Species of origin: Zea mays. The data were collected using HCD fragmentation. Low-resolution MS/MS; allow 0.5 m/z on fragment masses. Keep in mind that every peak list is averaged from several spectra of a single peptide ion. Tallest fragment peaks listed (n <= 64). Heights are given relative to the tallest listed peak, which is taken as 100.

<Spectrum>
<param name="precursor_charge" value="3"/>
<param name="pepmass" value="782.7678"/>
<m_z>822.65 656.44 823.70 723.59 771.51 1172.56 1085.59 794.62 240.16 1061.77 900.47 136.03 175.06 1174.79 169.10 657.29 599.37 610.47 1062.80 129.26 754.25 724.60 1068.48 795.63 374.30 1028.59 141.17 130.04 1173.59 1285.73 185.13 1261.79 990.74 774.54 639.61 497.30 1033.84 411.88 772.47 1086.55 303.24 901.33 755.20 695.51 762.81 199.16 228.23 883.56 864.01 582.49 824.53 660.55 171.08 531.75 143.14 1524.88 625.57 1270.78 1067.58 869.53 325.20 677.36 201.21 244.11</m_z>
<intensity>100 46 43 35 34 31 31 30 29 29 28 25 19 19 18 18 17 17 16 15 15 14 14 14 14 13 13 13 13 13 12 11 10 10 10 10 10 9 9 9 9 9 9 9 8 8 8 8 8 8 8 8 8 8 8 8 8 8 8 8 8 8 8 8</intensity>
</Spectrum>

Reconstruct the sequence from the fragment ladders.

For precursor m/z 782.7678 and charge 3+: neutral mass 2345.282 Da.

y fragments, read from the C-terminus, starting with one water and one proton (19.018):
y1 175.06: +156.04 = R
y2 303.24: +128.18 = K/Q
y3 374.30: +71.06 = A
y5 599.37: +225.07 = a gap consistent with K/Q + P
y6 656.44: +57.07 = G
y7 771.51: +115.07 = D
y8 900.47: +128.96 = E
y9 1028.59: +128.12 = K/Q
y10 1085.59: +57.00 = G
y11 1172.56: +86.97 = S
y12 1285.73: +113.17 = L/I
y? 1524.88: +239.15 = an unassigned stretch
Beyond the last y ion, up to the whole peptide (MH+): 821.41 = an unassigned stretch

b-ion series, N-terminus onward, starting at 1.007 (a proton):
b? 497.30: +496.29 = an unassigned stretch
b? 610.47: +113.17 = L/I
b? 723.59: +113.12 = L/I
b? 822.65: +99.06 = V
b? 990.74: +168.09 = a gap consistent with A + P
b? 1061.77: +71.03 = A
b? 1174.79: +113.02 = L/I
b? 1261.79: +87.00 = S

Together the steps give [gap 496.29]LLV[gap 168.09]ALSG(K/Q)EDG[gap 225.07]A(K/Q)R, with each open stretch written as its mass. Mass does not tell L from I, so L stands for either.

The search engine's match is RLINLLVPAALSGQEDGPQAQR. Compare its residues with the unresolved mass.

The gap of 496.29 is RLIN, calculated 496.312.
The gap of 168.09 is PA, calculated 168.090.
The gap of 225.07 is PQ, calculated 225.111.
Whole peptide: calculated 2345.282 Da, measured 2345.282.

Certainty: very strong, 99%
Assigned peaks:
a1 129.26
y2-H2O++ 143.14
y1 175.06
y2 303.24
y3 374.30
b7++ 411.88
b4 497.30
b10++ 531.75
a5 582.49
y5 599.37
b5 610.47
y6 656.44
y6 13C 657.29
b6 723.59
b6 13C 724.60
y15++ 762.81
y7 771.51
y7 13C 772.47
a7 794.62
b7 822.65
b7 13C 823.70
y8-NH3 883.56
y8 900.47
y8 13C 901.33
b9 990.74
y9 1028.59
b10 1061.77
b10 13C 1062.80
y10-H2O 1067.58
y10-NH3 1068.48
y10 1085.59
y10 13C 1086.55
y11 1172.56
y11 13C 1173.59
b11 1174.79
b12 1261.79
y12 1285.73
y15 1524.88